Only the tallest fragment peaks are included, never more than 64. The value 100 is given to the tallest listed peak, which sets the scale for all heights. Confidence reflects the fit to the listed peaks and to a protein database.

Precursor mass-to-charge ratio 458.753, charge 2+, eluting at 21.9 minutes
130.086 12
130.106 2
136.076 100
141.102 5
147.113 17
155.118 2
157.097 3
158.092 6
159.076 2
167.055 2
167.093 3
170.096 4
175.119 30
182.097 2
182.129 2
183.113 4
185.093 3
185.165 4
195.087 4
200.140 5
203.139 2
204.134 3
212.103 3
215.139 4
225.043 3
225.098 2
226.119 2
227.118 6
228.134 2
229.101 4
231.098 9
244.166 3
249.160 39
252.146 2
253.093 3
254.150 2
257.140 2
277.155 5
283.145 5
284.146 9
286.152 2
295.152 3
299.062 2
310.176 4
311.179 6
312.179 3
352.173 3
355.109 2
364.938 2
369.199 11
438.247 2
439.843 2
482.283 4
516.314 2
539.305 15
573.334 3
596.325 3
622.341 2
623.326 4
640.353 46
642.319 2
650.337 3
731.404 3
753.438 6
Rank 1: YLTGLGHR, very high, 99%
Modifications: none
Molecular formula: C41H65N13O11
Backbone bonds with an ion: 7 of 7
Peptide ends: one end was not made by the enzyme
Residues the ladder does not order: none
Peak assignments: 136.076: imm. Y; 158.092: y1-NH3; 159.076: TG internal; 167.093: GH-CO internal; 175.119: y1; 195.087: GH internal; 215.139: LT internal; 228.134: GLG internal; 249.160: a2; 277.155: b2; 295.152: y2-NH3; 312.179: y2; 352.173: y3-NH3; 369.199: y3; 482.283: y4; 539.305: y5; 622.341: y6-H2O; 623.326: y6-NH3; 640.353: y6; 753.438: y7

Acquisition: Organism: Equus caballus. Sample details: material: synovial fluid; health: osteoarthritis; extract: ProteoMiner low-abundance protein enrichment, on-bead tryptic digest. Enzymatic digestion was performed using trypsin. Instrument | Q Exactive.